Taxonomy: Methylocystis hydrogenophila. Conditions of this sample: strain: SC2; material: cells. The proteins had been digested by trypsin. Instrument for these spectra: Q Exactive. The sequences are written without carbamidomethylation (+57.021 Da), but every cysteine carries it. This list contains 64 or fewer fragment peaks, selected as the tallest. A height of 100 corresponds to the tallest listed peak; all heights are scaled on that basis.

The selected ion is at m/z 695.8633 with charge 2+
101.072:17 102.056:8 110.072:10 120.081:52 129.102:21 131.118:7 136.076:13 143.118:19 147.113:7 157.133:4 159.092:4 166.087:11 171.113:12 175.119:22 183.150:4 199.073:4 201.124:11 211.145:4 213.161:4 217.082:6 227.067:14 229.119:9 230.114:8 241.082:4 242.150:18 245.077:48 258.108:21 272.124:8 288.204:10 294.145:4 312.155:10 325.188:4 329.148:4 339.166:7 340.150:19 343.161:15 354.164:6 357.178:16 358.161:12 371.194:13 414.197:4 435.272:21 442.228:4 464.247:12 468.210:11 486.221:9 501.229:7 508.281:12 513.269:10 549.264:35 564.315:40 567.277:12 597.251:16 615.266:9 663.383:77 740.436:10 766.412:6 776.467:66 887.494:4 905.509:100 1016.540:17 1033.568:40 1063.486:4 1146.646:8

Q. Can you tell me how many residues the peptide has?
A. 11 residues.

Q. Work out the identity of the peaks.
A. y1 +R = 175.119, y2 +L = 288.204, y3 +F = 435.272, y4 +E = 564.315, y5 +V = 663.383, y6 +I = 776.467, y7 +E = 905.509, y8 +Q = 1033.568, y9 +L = 1146.646, b2 +ED = 245.077, b3 +L = 358.161, b4 +Q = 486.221, b5 +E = 615.266, y7-H2O = 887.494, y8-NH3 = 1016.540, y8-H2O++ = 508.281, b2-H2O = 227.067, b3-H2O = 340.150, b4-H2O = 468.210, b5-H2O = 597.251, a1 = 102.056, a2 = 217.082, int. DL-CO = 201.124, int. IV = 213.161, int. DL = 229.119, int. QE-CO = 230.114, int. LQ = 242.150, int. QE = 258.108, int. DLQ = 357.178, int. LQE = 371.194, imm(Q) = 101.072, imm(F) = 120.081

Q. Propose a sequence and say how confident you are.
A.
1) EDLQEIVEFLR: very strong